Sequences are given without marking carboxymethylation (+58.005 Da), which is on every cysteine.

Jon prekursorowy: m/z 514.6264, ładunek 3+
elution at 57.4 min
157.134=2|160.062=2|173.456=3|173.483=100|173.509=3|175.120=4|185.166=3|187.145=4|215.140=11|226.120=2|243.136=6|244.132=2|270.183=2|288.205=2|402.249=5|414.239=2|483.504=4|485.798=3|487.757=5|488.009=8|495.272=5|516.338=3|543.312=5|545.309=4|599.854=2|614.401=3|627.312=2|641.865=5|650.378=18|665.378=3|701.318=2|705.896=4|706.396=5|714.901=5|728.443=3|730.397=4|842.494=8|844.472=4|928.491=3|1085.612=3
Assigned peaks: 650.378 [y11++]; 215.140 [a2]; 842.494 [y7]; 243.136 [b2]; 706.396 [y12-H2O++ isotope]; 402.249 [y3]; 714.901 [y12++]; 641.865 [y11-NH3++]; 543.312 [y9++]; 175.120 [y1]; 705.896 [y12-H2O++]; 1085.612 [y9]; 614.401 [y5]; 485.798 [y8++]; 728.443 [y6]; 928.491 [b8]; 599.854 [y10++]; 288.205 [y2]
Peptide candidates:
1. LETLDKNNVLNIR (confident, 99%)
Molecular formula: C66H116N20O22
Calculated mass: 1540.8573 Da
Precursor error: +0.0 ppm
Matched intensity: 36%
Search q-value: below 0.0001

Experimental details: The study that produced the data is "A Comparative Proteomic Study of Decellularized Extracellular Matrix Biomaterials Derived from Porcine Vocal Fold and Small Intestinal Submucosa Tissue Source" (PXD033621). The sample derives from Sus scrofa. The sample: material: vocal fold; treatment: native (not decellularized). The peptides come from proteins digested with trypsin. Measurements were performed with Orbitrap Fusion as the instrument.